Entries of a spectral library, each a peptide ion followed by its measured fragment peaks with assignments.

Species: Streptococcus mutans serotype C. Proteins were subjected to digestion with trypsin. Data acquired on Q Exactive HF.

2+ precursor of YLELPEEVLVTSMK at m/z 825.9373
119.050:0.02
120.081:0.09
129.102:0.04 y1-H2O
130.086:0.03 y1-NH3
136.076:0.61 Imm-Y
147.113:0.05 y1
170.092:0.02
175.118:0.01
177.102:0.06
197.129:0.05
199.108:0.05 internal PE-CO
201.123:0.03 internal VT
204.137:0.01
205.097:0.02
213.159:0.02 internal VL
215.139:0.08 internal LE-CO
218.095:0.01
218.150:0.01
227.102:0.10 internal PE
229.118:0.02 internal EV
243.134:0.16 internal LE
249.159:1.00 a2
277.154:0.81 b2
286.140:0.02
301.187:0.01
303.672:0.04
319.140:0.04
342.202:0.02 internal EVL
345.216:0.01
356.145:0.17 internal PEE
356.217:0.04 internal LEL
365.184:0.05 y3
378.202:0.05 a3
381.213:0.01
388.184:0.02 b3-H2O
406.197:0.56 b3
427.219:0.04
441.272:0.01 internal EVLV
448.221:0.01 y4-H2O
455.213:0.18 internal PEEV
466.232:0.19 y4
468.231:0.01
469.226:0.02 internal ELPE
491.288:0.02 a4
519.282:0.03 b4
540.302:0.06
550.286:0.02
565.302:0.13 y5
566.798:0.10 y10^2+
568.297:0.17 internal PEEVL
623.342:0.01 y11^2+
625.286:0.01
639.378:0.02
667.366:0.11 internal PEEVLV
669.349:0.03
672.334:0.02
678.385:0.13 y6
681.385:0.02
697.342:0.03
738.365:0.02
742.382:0.01
750.397:0.03
768.414:0.04
769.405:0.02
777.454:0.07 y7
780.442:0.01
785.414:0.01
810.420:0.03
837.437:0.03
855.442:0.03
867.431:0.01
898.497:0.01
906.495:0.10 y8
909.498:0.01
968.476:0.01
969.508:0.02
1035.535:0.07 y9
1096.571:0.01
1114.577:0.03 y10-H2O
1132.591:0.76 y10
1143.599:0.02
1245.675:0.09 y11
1356.705:0.02 y12-H2O
1357.705:0.02 y12-H2O 13C
1374.717:0.09 y12
P(correct): 0.99

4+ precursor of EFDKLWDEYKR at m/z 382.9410
110.072:0.03
119.050:0.07
120.081:0.41 Imm-F
129.102:0.47
129.112:0.02 Imm-R
130.065:0.09
130.087:0.10
132.080:0.05
136.076:1.00 Imm-Y
141.102:0.03
147.113:0.08
158.060:0.06
159.092:0.21 Imm-W
169.133:0.35
170.060:0.03
173.130:0.02
175.119:0.12 y1
185.165:0.13
186.092:0.06
187.144:0.03
190.123:0.04
197.129:0.14
201.124:0.02
209.093:0.02
213.160:0.02
217.246:0.10
226.119:0.15
229.120:0.02
231.113:0.19
233.643:0.03 y3^2+
235.144:0.39
244.129:0.10
251.150:0.02
260.197:0.06
263.138:0.03
285.089:0.02
289.159:0.03 y4-H2O^2+
303.215:0.07 y2
324.146:0.09
355.676:0.03 y5^2+
397.258:0.05
420.740:0.03
425.241:0.02
437.229:0.03
448.717:0.02 y6^2+
453.191:0.03
466.279:0.09 y3
505.258:0.03 y7^2+
534.796:0.02
535.300:0.03
583.336:0.03
584.334:0.04
595.321:0.10 y4
615.319:0.02 b5-H2O
694.363:0.03
710.346:0.17 y5
712.375:0.06
722.352:0.08
781.405:0.02
809.394:0.07
840.467:0.02
896.424:0.08 y6
955.498:0.08
956.488:0.06
957.505:0.02
P(correct): 0.99

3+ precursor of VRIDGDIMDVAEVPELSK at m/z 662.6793
143.117:0.07
147.113:0.07 y1
187.108:0.07
201.087:0.08 internal AE
217.205:0.14
217.230:0.25
227.102:0.25 internal PE
247.076:0.09 internal MD
304.775:0.09
340.188:0.09 internal PEL
347.229:0.14 y3
454.230:0.07
484.289:0.09 b4
530.330:0.08
551.283:0.11
554.302:0.09
573.323:0.80 y5
643.415:0.10
656.334:0.68 b6
659.348:0.11
672.389:0.27 y6
695.392:0.24
769.412:0.43 b7
801.424:0.23 y7
872.468:0.40 y8
971.544:0.10 y9
1015.485:1.00 b9
1106.588:0.21
P(correct): 0.99